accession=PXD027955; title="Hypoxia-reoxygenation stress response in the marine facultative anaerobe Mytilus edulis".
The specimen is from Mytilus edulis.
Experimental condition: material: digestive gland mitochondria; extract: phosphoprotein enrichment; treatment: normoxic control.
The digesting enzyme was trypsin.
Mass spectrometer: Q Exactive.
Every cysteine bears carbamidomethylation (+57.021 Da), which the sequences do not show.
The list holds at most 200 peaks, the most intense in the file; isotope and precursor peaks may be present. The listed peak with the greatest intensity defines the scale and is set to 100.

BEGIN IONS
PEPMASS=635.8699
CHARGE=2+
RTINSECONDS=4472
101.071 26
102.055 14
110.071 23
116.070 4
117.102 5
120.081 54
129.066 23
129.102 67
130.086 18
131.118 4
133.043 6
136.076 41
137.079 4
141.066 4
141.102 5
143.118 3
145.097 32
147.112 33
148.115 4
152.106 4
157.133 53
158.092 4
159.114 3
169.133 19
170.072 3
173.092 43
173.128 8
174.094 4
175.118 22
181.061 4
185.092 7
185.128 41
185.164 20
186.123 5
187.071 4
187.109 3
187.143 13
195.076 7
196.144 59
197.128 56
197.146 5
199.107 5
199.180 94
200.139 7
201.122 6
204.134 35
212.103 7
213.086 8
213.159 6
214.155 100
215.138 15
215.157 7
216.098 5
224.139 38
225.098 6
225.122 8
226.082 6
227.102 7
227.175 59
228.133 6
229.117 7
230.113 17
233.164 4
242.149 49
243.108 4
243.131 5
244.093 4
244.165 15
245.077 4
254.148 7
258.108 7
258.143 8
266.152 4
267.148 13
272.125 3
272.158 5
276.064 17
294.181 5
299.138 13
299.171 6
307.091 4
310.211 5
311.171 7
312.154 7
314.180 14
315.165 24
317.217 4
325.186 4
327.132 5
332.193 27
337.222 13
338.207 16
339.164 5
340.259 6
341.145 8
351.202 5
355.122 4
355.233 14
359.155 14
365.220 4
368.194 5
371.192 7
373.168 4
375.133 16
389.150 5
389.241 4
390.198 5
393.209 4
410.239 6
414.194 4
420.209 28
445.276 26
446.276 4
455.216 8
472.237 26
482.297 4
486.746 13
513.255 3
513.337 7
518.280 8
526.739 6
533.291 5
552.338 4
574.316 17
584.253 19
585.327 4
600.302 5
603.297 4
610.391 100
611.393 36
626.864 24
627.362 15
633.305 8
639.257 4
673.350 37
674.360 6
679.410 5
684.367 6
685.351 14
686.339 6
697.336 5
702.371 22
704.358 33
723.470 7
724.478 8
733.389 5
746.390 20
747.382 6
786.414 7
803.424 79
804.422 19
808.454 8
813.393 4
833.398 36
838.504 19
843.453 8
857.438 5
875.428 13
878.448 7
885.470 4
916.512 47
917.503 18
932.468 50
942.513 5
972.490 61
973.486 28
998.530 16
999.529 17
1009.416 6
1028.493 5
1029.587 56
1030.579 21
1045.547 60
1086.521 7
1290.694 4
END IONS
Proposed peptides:
* QIILTQELQGK (prob. 99%)
Formula: C56H99N15O18; Calculated mass: 1269.7293 Da; Protein match: Mitochondria-eating protein C-terminal domain-containing protein (MEDL_26482, A0A8S3RVA8); Residues: 345-355; Species: Mytilus edulis; Precursor neutral mass: 1269.725 Da; Stretches of unproven order: Q1-I2
Ion assignments: a2 = 214.155 | y7 = 803.424 | y1-18 = 129.102 | y9 = 1029.587 | b2 = 242.149 | y8 = 916.512 | b2-18 = 224.139 | y2 = 204.134 | y1 = 147.112 | y3 = 332.193 | a1 = 101.071 | y4 = 445.276 | internal LTQE = 472.237 | p-18^2+ = 626.864 | y3-17 = 315.165 | y6 = 702.371 | y7 isotope = 804.422 | y1-17 = 130.086 | y5 = 574.316 | b3-17 = 338.207 | p-18^2+ isotope = 627.362 | imm(E) = 102.055 | b3 = 355.233 | y3-18 = 314.180 | internal TQE = 359.155 | y6-17 = 685.351 | b3-18 = 337.222 | b2-17 = 225.122 | b7-18 = 808.454 | internal TQE-18 = 341.145 | a2 isotope = 215.157 | internal QEL = 371.192 | internal LQG = 299.171 | y6-18 = 684.367 | internal IIL = 340.259 | y2-18 = 186.123 | b6-18 = 679.410 | b5-17 = 552.338 | y1 isotope = 148.115 | y7-18^2+ = 393.209 | y4 isotope = 446.276 | y2-17 = 187.109